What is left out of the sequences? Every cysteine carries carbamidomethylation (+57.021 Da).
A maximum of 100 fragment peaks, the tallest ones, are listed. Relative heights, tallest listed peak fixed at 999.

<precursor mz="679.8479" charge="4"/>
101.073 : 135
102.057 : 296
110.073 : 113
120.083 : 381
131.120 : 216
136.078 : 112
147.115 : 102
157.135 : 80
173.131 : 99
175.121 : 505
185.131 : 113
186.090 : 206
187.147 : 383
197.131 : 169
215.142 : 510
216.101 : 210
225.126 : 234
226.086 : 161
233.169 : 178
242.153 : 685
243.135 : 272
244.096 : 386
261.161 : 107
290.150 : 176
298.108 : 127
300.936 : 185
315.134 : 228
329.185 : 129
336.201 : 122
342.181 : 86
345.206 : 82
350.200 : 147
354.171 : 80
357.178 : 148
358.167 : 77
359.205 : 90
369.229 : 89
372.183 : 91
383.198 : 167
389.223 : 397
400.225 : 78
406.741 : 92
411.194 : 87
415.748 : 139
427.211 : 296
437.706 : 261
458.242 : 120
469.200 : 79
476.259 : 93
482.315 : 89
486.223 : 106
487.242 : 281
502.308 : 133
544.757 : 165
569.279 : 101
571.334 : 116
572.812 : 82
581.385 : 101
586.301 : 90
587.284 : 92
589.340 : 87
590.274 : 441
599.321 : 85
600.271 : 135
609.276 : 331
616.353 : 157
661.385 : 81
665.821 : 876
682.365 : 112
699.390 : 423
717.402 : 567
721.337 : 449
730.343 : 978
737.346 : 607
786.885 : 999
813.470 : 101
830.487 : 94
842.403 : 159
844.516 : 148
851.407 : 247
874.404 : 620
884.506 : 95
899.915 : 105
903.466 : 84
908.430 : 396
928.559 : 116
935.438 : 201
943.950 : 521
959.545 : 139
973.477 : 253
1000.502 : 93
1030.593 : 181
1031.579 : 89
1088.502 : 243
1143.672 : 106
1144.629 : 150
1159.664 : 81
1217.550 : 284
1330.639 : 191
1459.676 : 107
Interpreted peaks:
175.12  y1
290.15  y2
427.21  y3
590.27  y4
737.35  y5
874.40  y6
437.71  y6++
973.48  y7
487.24  y7++
1088.50  y8
544.76  y8++
1217.55  y9
609.28  y9++
1330.64  y10
665.82  y10++
1459.68  y11
730.34  y11++
786.89  y12++
851.41  y13++
908.43  y14++
943.95  y15++
242.15  b2
389.22  b3
502.31  b4
616.35  b5
717.40  b6
830.49  b7
600.27  y9-H2O++
721.34  y11-H2O++
842.40  y13-H2O++
899.92  y14-NH3++
935.44  y15-NH3++
225.13  b2-NH3
599.32  b5-NH3
699.39  b6-H2O
884.51  b8-NH3
157.14  internal LA-CO
185.13  internal LA
186.09  internal AN
187.15  internal TL-CO
197.13  internal TL-H2O
215.14  internal TL
216.10  internal NT
226.09  internal NE-H2O
233.17  internal FL-CO
243.14  internal EL
244.10  internal NE
261.16  internal FL
315.13  internal ANE
329.19  internal LNT
354.17  internal ELE-H2O
357.18  internal NEL
358.17  internal LED
372.18  internal ELE
400.23  internal NTLA
476.26  internal FLNT
486.22  internal NELE
101.07  imm. Q
102.06  imm. E
110.07  imm. H
120.08  imm. F
136.08  imm. Y
Candidate peptides: {"IQFLNTLANELELEDVHFYHDR": "99%"}
Modified residues: none
Precursor error: +12.2 ppm
Explained intensity: 80%
Bond coverage: 20 of 21
Protein: Ribosomal RNA small subunit methyltransferase G (rsmG, A0AAW9JVH6)

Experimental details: Sample details: material: bacterial cells; medium: meat simulation medium; time: exponential growth phase. Digestion was done with trypsin. Note that the data were acquired on Q Exactive HF-X with HCD fragmentation.